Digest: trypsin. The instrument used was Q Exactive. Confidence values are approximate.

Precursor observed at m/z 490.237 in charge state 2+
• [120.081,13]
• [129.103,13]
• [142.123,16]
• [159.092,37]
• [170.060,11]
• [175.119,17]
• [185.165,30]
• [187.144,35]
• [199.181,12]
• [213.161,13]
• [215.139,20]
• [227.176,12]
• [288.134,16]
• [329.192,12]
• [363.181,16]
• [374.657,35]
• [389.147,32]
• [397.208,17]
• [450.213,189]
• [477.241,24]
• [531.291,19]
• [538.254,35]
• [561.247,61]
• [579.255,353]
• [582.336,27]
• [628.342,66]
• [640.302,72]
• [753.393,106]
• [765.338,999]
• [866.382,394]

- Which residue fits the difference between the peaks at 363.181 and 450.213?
  The gap equals 87.032 and corresponds to serine (S), which has a residue mass of 87.032.

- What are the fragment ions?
  159.09 W immonium; 175.12 y1; 187.14 a2; 215.14 b2; 288.13 TW internal; 363.18 y3; 374.66 y6-NH3^2; 450.21 y4; 561.25 y5-H2O; 579.26 y5; 765.34 y6; 866.38 y7

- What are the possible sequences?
  #1 LTWESGMR	0.99

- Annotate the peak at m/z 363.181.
  At m/z 363.181: y3, corresponding to the last 3 residues (GMR), charge 1+.